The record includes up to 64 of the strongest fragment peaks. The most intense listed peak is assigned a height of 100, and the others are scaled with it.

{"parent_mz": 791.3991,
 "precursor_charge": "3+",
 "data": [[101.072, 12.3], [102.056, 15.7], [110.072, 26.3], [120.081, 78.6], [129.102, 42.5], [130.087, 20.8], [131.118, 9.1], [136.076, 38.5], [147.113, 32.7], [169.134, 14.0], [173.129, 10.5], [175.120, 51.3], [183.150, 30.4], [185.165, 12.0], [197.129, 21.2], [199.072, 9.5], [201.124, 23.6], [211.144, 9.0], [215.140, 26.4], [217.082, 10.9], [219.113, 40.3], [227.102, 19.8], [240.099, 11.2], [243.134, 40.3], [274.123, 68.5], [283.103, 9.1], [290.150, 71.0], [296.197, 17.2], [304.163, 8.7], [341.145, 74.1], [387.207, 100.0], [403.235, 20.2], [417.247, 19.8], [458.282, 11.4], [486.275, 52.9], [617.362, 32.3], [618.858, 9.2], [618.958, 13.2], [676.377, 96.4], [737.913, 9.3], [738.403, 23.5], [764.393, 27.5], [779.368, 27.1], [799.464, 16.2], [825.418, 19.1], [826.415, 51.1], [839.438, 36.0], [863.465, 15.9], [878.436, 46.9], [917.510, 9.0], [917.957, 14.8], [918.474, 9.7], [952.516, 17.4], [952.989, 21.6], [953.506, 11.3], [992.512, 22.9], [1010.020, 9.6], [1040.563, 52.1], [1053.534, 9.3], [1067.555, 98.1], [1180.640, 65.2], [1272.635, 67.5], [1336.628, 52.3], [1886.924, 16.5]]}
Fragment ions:
  175.120 y1 +R
  304.163 y2 +E
  417.247 y3 +L
  617.362 y5 +SL
  764.393 y6 +M(+15.99)
  863.465 y7 +V
  992.512 y8 +E
  1886.924 y16
  274.123 b2 +IC(+57.02)
  387.207 b3 +L
  486.275 b4 +V
  826.415 b7 +PEN
  799.464 y7-CH4SO
  458.282 a4
  341.145 internal-PEN
  101.072 imm. Q
  102.056 imm. E
Sequence: IC(+57.02)LVPENPISEQEVM(+15.99)SLLER, 0.99
Chemical formula: C101H170N26O35S2
Theoretical neutral mass: 2371.1763 Da
Error: -0.4 ppm
Matched intensity: 30%
Bond coverage: 11 of 19
Precursor neutral mass: 2371.175 Da
Termini: one end was not made by the enzyme

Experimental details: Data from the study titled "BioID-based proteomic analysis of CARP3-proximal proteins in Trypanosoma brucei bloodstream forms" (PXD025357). The sample analysed here came from Trypanosoma brucei. Sample conditions: material: cells; time: bloodstream form. Protease used: trypsin. Instrument = Q Exactive. Fragment peaks have been charge-reduced to 1+ wherever their charge could be determined.